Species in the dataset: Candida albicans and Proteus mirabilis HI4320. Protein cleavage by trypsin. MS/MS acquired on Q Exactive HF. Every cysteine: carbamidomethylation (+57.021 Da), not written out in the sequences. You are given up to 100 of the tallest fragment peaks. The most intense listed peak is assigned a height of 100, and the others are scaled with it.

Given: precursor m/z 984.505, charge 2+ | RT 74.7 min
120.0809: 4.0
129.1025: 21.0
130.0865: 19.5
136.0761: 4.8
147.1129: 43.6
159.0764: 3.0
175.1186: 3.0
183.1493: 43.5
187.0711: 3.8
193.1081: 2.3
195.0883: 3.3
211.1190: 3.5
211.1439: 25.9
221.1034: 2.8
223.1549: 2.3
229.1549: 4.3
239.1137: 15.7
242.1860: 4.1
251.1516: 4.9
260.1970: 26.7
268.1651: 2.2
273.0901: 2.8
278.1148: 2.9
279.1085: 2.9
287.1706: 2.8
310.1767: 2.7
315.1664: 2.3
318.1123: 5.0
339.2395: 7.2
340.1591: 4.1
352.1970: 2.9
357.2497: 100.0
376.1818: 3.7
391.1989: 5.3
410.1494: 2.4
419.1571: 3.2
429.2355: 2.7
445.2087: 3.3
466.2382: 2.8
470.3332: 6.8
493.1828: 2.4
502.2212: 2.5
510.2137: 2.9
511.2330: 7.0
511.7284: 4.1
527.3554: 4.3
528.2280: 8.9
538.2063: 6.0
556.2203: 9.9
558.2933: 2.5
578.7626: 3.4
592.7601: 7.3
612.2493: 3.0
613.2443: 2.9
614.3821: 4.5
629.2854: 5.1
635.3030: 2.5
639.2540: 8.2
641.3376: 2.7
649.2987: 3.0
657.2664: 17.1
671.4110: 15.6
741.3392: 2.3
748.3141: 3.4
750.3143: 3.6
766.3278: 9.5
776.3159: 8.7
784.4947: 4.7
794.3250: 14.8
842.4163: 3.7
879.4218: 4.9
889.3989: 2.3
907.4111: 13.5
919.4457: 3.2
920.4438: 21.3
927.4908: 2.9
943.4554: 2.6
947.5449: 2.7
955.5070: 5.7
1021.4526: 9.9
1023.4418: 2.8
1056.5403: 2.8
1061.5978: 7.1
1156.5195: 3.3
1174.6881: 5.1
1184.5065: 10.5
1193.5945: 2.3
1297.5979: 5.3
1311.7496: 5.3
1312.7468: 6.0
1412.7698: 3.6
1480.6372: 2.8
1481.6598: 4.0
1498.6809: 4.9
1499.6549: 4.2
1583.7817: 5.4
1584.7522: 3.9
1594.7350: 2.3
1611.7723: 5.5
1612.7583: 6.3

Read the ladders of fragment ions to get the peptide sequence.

Precursor: m/z 984.505; charge: 2+; neutral mass: 1966.995 Da.

y ions read from the C-terminal end; the starting point is water plus a proton (19.018):
y1 147.1129: +128.0951 = K
y2 260.1970: +113.0841 = L/I
y3 357.2497: +97.0527 = P
y4 470.3332: +113.0835 = L/I
y5 527.3554: +57.0222 = G
y6 614.3821: +87.0267 = S
y7 671.4110: +57.0289 = G
y8 784.4947: +113.0837 = L/I
y9 947.5449: +163.0502 = Y
y10 1061.5978: +114.0529 = N
y11 1174.6881: +113.0903 = L/I
y12 1311.7496: +137.0615 = H
Gap from the last y ion to MH+: 656.25 = an unresolved gap

b ladder from the N-terminus, baseline proton = 1.007:
b? 187.0711: +186.0638 = maybe W, or A + D, or E + G; order not shown
b? 318.1123: +131.0412 = M
b? 419.1571: +101.0448 = T
b? 556.2203: +137.0632 = H
b? 657.2664: +101.0461 = T
b? 794.3250: +137.0586 = H
b? 907.4111: +113.0861 = L/I
b? 1021.4526: +114.0415 = N
b? 1184.5065: +163.0539 = Y
b? 1297.5979: +113.0914 = L/I
b? 1498.6809: +201.0830 = maybe N + S; order not shown
b? 1611.7723: +113.0914 = L/I
Step from the final b ion to the whole peptide (MH+ - H2O): 338.22 = an unresolved gap

From these steps alone: (186.0638 Da)MTHTHLNYLGSGLPLK. Each L may be isoleucine.

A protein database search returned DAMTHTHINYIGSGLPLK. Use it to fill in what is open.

Gap 186.0638 -> DA (186.064)
Total: 1966.993 Da calculated, 1966.995 Da from the precursor.

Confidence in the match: confident, 99%
Fragment ions: 147.1129 -> y1; 260.1970 -> y2; 357.2497 -> y3; 470.3332 -> y4; 527.3554 -> y5; 614.3821 -> y6; 671.4110 -> y7; 784.4947 -> y8; 947.5449 -> y9; 1061.5978 -> y10; 1174.6881 -> y11; 1311.7496 -> y12; 1412.7698 -> y13; 187.0711 -> b2; 318.1123 -> b3; 419.1571 -> b4; 556.2203 -> b5; 657.2664 -> b6; 794.3250 -> b7; 907.4111 -> b8; 1021.4526 -> b9; 511.2330 -> b9^2; 1184.5065 -> b10; 592.7601 -> b10^2; 1297.5979 -> b11; 649.2987 -> b11^2; 1498.6809 -> b14; 1611.7723 -> b15; 129.1025 -> y1-18; 130.0865 -> y1-17; 242.1860 -> y2-18; 339.2395 -> y3-18; 538.2063 -> b5-18; 639.2540 -> b6-18; 776.3159 -> b7-18; 889.3989 -> b8-18; 502.2212 -> b9-18^2; 1481.6598 -> b14-17; 741.3392 -> b14-17^2; 1594.7350 -> b15-17; 159.0764 -> a2; 766.3278 -> a7; 1156.5195 -> a10; 183.1493 -> internal-LP-28; 211.1190 -> internal-TH-28; 211.1439 -> internal-LP; 221.1034 -> internal-TH-18; 223.1549 -> internal-HI-28; 239.1137 -> internal-TH; 251.1516 -> internal-HI; 268.1651 -> internal-GLP; 278.1148 -> internal-NY; 315.1664 -> internal-IGSG; 340.1591 -> internal-THT; 352.1970 -> internal-THI; 391.1989 -> internal-INY; 466.2382 -> internal-THIN; 136.0761 -> Imm-Y; 1312.7468 -> y12 isotope